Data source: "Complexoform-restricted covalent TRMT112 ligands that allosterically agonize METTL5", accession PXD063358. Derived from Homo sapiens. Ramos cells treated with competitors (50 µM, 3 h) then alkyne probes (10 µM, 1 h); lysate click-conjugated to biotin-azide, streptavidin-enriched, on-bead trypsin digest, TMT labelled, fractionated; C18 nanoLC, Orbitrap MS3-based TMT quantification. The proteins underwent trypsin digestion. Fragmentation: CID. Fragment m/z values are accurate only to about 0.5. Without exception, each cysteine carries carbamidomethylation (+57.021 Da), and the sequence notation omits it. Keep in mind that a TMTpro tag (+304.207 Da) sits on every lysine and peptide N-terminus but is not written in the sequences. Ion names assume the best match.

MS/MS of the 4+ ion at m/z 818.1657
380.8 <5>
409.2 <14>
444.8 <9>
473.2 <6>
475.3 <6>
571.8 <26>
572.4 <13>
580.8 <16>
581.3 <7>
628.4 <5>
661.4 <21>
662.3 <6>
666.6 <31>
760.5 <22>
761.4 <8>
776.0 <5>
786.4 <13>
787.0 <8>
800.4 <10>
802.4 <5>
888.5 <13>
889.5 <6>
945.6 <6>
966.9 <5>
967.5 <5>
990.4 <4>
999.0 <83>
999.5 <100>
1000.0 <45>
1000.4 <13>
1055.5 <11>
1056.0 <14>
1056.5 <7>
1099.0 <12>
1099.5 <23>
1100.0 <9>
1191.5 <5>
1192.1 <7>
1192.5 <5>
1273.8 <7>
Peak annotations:
999.5	y19++
666.6	y19+++
1056.0	y20++ +L
1099.5	y21++ +S
776.0	y22+++ +Q
1191.5	y23++ +G
475.3	b2 +GL
661.4	b3 +W
760.5	b4 +V
409.2	b5++ +G
888.5	b6 +A
444.8	b6++
945.6	b7 +G
580.8	b9++ +QS
1273.8	b10 +L
662.3	b3 isotope
761.4	b4 isotope
889.5	b6 isotope
Candidate: GLWVGAGQSLPSSQAYSHGGLM(+15.99)ADHLPGR 0.90
Modifications: oxidation on M22; Precursor mass error: -1.1 ppm; Explained intensity: 50%; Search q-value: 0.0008; Protein: Transcription regulator protein BACH2 (BACH2, Q9BYV9); Taxon: Homo sapiens; Residues whose order the peaks leave open: G1-L2, P11-R29